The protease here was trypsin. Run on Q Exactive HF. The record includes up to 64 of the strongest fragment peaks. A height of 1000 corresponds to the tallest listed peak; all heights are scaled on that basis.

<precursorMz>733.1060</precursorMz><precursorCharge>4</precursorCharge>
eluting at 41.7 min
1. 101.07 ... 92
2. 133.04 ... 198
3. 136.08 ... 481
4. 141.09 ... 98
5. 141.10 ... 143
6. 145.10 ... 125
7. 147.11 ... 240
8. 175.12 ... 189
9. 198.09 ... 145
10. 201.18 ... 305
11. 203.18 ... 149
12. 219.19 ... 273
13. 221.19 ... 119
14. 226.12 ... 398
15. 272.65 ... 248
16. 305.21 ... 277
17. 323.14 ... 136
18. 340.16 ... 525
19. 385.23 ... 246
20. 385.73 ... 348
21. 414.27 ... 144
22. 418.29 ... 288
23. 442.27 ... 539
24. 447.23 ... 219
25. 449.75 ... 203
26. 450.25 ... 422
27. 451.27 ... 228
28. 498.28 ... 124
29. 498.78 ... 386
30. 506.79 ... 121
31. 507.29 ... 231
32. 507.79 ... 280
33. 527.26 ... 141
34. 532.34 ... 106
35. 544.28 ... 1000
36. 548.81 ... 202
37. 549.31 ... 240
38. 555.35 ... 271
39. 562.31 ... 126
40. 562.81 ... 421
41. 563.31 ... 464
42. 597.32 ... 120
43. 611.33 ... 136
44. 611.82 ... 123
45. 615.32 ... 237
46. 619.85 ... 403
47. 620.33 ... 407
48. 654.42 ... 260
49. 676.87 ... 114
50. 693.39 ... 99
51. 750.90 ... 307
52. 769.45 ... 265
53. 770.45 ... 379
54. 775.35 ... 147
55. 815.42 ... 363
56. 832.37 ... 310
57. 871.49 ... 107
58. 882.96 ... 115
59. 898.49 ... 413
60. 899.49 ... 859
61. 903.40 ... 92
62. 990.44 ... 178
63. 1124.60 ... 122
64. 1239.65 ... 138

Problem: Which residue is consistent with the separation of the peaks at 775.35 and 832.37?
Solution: The two peaks differ by 57.02; this matches glycine (G), residue mass 57.02.

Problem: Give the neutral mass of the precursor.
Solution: The value is 2928.395 Da, the product of (m/z − 1.00728) and 4.

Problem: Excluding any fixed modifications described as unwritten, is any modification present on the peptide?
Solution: Yes, the peptide carries an iTRAQ 8-plex tag on the N-terminus, carbamidomethylation on C4, an iTRAQ 8-plex tag on K5 and carbamidomethylation on C14.

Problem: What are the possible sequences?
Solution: [+304.2054]-INNC[+57.0215]K[+304.2054]FDEYFSAGC[+57.0215]APGSQR (0.99)

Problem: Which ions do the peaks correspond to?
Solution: y1 at 175.12 | y4 at 447.23 | y5 at 544.28 | y5^2 at 272.65 | y6 at 615.32 | y7 at 775.35 | y8 at 832.37 | y9 at 903.40 | y10 at 990.44 | b1 at 418.29 | b2 at 532.34 | b5^2 at 619.85 | b6^2 at 693.39 | b7^2 at 750.90 | b8^2 at 815.42 | y5-NH3 at 527.26 | y6-H2O at 597.32 | APG internal at 226.12 | Imm-Q at 101.07 | Imm-C(cam) at 133.04 | Imm-Y at 136.08

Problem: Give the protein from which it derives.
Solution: Serotransferrin (A0A8C2P2V7), residues 495 to 514; the same sequence is also encoded elsewhere (other genes: 2).

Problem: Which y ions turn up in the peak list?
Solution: y1, y4, y5, y6, y7, y8, y9 and y10.

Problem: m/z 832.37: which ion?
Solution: The ion at m/z 832.37 is y8, corresponding to the last 8 residues (GCAPGSQR), charge 1+.